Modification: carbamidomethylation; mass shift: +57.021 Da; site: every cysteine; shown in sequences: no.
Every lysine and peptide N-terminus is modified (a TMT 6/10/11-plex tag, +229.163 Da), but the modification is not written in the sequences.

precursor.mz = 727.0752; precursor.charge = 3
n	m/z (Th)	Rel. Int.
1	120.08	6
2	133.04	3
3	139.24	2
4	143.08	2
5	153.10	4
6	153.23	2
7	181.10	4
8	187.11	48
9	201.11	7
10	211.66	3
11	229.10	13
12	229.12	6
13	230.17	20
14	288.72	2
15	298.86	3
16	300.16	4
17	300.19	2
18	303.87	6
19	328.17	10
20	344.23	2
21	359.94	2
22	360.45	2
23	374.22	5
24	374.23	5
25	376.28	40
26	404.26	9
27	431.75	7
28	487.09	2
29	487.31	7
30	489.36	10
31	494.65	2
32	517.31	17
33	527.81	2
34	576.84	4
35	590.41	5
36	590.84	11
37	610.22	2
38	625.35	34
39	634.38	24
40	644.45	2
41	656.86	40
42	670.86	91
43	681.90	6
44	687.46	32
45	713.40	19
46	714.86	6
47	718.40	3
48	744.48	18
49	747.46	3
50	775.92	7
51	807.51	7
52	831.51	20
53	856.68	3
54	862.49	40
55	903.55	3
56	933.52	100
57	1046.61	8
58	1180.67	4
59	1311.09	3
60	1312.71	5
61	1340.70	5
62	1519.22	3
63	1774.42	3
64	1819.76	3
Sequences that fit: no reliable match

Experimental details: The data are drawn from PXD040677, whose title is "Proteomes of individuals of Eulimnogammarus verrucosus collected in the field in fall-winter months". Sample conditions: organism: Eulimnogammarus verrucosus; material: whole body; setting: lake littoral, field collected. Enzyme: trypsin. Note that the instrument was Q Exactive HF. Processing: isotope clusters collapsed and converted to charge 1; other peaks left as measured.